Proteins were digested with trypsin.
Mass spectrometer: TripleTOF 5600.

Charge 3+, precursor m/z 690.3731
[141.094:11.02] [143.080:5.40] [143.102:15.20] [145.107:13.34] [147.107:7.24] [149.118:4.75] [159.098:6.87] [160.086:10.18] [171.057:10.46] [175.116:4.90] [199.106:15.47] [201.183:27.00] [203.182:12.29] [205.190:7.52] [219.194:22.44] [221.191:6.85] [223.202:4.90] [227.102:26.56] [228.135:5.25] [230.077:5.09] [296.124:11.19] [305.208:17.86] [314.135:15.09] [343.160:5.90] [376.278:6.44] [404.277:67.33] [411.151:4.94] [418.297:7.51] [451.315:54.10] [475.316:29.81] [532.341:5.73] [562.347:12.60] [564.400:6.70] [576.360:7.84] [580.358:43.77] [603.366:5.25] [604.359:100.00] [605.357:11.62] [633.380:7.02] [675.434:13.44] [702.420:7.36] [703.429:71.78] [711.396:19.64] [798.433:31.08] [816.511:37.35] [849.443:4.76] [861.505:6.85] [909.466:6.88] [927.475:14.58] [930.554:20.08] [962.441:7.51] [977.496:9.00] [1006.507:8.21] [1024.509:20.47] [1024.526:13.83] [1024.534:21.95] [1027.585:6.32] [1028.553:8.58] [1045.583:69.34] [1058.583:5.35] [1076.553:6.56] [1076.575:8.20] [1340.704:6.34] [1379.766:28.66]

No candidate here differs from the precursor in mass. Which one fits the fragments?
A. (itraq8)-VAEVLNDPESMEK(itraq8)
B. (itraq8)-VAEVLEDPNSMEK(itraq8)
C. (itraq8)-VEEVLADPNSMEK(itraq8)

Answer: A

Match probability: 99%
Peak labels: int. PE-CO 199.106 | int. PE 227.102 | int. LN 228.135 | int. ND 230.077 | int. PES-H2O 296.124 | int. PES 314.135 | int. LND 343.160 | b1 404.277 | y1 451.315 | b2 475.316 | y2-H2O 562.347 | a3 576.360 | y2 580.358 | b3 604.359 | b3 isotope 605.357 | a4 675.434 | b4 703.429 | y3 711.396 | y4 798.433 | b5 816.511 | y5-H2O 909.466 | y5 927.475 | b6 930.554 | y6-H2O 1006.507 | y6 1024.526 | b7-NH3 1028.553 | b7 1045.583 | b10-H2O 1340.704